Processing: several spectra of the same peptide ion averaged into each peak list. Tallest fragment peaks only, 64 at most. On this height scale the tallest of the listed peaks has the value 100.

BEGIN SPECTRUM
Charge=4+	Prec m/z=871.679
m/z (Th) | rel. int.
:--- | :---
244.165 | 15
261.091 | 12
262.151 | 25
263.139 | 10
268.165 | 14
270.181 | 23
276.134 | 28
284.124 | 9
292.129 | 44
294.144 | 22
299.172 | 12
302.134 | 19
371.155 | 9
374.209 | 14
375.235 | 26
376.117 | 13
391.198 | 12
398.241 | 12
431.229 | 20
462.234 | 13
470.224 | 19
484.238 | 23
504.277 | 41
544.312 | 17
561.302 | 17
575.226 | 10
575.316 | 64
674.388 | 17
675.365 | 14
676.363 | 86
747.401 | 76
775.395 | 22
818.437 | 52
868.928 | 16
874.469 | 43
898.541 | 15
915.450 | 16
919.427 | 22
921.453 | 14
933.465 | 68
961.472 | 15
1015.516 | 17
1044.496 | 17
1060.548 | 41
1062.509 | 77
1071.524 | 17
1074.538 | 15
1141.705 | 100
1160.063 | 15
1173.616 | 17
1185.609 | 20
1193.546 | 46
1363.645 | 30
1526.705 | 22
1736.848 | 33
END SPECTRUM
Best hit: VAVQYIEAWISGNGC[+57.0215]VPIYGLMEDAATAEISR, confident, 99%
Mods: carbamidomethylation on C15
Source protein: Malate synthase A (aceB, P08997)
Residues: 424-455
Species: Escherichia coli
Peak annotations: 261.09 is int. ME, 262.15 is y2, 270.18 is b3, 284.12 is int. TAE-H2O, 292.13 is int. QY, 299.17 is int. AVQ, 302.13 is int. TAE, 374.21 is int. PIY, 375.24 is y3, 376.12 is int. MED, 391.20 is int. VQY, 398.24 is b4, 431.23 is int. PIYG, 462.23 is int. AVQY, 504.28 is y4, 544.31 is int. PIYGL, 561.30 is b5, 575.32 is y5, 674.39 is b6, 676.36 is y6, 747.40 is y7, 818.44 is y8, 868.93 is y16²⁺, 874.47 is b8, 915.45 is y9-H2O, 933.47 is y9, 1044.50 is y10-H2O, 1060.55 is b9, 1062.51 is y10, 1193.55 is y11, 1363.65 is y13, 1526.71 is y14, 1736.85 is y16

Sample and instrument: Sampled organism(s): Escherichia coli. Fragmented using HCD.